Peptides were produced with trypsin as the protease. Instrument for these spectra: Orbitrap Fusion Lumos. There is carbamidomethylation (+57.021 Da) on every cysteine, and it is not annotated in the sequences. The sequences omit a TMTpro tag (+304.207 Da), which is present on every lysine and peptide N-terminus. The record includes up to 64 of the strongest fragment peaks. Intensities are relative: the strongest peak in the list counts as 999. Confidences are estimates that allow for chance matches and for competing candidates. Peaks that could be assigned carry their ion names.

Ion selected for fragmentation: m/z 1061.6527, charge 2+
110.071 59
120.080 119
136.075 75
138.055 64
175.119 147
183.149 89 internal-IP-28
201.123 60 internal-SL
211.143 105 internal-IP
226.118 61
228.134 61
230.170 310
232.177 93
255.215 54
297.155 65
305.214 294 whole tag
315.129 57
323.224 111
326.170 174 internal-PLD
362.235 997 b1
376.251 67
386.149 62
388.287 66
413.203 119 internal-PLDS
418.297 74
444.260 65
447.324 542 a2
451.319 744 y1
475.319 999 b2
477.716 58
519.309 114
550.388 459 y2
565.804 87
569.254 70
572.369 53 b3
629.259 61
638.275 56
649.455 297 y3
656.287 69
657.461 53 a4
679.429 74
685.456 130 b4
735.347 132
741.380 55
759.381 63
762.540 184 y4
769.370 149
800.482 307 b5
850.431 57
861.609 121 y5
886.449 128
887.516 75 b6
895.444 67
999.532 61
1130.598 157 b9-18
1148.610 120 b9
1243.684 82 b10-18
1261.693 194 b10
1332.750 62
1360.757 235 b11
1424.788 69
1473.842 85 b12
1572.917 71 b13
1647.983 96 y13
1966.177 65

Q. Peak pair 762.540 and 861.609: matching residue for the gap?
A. Observed 99.069, residue mass 99.068, matched to valine (V).

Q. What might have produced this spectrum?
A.
- GIPLDSSSSLVIVVK [99%]

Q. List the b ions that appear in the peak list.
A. b1, b2, b3, b4, b5, b6, b9, b10, b11, b12 and b13.

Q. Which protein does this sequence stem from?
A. Myoferlin (Myof, Q69ZN7), residues 56 to 70.

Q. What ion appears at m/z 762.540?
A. That's y4 at m/z 762.540, in other words the last 4 residues (IVVK), charge 1+.

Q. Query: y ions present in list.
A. y1, y2, y3, y4, y5 and y13.